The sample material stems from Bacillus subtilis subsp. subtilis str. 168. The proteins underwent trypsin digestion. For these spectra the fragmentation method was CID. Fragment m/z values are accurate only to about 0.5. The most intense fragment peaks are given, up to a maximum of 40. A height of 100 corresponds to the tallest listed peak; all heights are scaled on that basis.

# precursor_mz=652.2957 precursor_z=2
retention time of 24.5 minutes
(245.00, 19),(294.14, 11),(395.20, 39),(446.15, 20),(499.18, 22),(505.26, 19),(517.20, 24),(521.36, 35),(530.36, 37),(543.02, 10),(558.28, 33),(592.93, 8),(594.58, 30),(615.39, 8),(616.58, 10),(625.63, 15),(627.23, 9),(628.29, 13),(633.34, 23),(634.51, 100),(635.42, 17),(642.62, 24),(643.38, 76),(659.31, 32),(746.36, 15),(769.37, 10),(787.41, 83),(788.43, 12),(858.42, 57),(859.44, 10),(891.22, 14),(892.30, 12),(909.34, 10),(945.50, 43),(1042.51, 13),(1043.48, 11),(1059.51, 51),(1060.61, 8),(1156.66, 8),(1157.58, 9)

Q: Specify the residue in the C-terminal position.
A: It is lysine (K).

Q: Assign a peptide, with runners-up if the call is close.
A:
* DENSAQTYTFK (0.99)

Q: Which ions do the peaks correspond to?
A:
* 294.14 = y(2)
* 395.20 = y(3)
* 558.28 = y(4)
* 659.31 = y(5)
* 787.41 = y(6)
* 858.42 = y(7)
* 945.50 = y(8)
* 1059.51 = y(9)
* 530.36 = y(9)^2
* 594.58 = y(10)^2
* 245.00 = b(2)
* 446.15 = b(4)
* 517.20 = b(5)
* 746.36 = b(7)
* 909.34 = b(8)
* 1157.58 = b(10)
* 769.37 = y(6)-H2O
* 1042.51 = y(9)-NH3
* 499.18 = b(5)-H2O
* 627.23 = b(6)-H2O
* 628.29 = b(6)-NH3
* 643.38 = p-H2O^2
* 788.43 = y(6) M+1
* 859.44 = y(7) M+1
* 1043.48 = y(9)-NH3 M+1
* 1060.61 = y(9) M+1

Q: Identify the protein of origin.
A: Dihydrolipoyl dehydrogenase (pdhD, P21880), residues 131 to 141.

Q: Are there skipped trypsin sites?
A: None.